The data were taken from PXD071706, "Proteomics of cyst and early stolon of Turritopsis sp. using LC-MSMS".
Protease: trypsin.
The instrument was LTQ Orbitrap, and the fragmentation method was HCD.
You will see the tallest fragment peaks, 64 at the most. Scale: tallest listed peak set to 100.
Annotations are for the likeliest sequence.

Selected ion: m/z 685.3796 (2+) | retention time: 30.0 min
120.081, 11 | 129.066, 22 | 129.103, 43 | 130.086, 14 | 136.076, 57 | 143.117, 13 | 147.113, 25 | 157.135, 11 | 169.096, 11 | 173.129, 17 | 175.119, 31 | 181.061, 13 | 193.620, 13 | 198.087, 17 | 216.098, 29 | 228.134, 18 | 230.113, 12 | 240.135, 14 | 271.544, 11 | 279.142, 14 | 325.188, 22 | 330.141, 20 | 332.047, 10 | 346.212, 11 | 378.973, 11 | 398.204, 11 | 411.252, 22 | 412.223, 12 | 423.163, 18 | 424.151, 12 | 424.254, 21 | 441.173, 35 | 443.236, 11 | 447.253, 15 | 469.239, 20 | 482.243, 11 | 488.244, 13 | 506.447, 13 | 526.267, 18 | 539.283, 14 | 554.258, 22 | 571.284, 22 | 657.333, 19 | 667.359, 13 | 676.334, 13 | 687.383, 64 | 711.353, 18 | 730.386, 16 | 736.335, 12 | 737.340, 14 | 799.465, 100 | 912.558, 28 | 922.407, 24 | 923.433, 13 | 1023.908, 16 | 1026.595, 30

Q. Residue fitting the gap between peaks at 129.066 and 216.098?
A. Observed difference: 87.032. Matching residue: serine (S). Residue mass: 87.032.

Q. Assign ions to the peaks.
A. {"147.11": "y1 +K", "346.21": "y4 +GAA", "447.25": "y5 +T", "799.47": "y9", "912.56": "y10 +I", "1026.60": "y11 +N", "129.07": "b2 +GA", "216.10": "b3 +S", "571.28": "b6 +QNI", "129.10": "y1-H2O", "130.09": "y1-NH3", "198.09": "b3-H2O", "441.17": "b5-NH3", "554.26": "b6-NH3", "230.11": "int. ATG", "240.14": "int. PAA", "330.14": "int. SQN", "398.20": "int. PAATG", "469.24": "int. PAATGA"}

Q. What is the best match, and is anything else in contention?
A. GASQNIIPAATGAAK 99%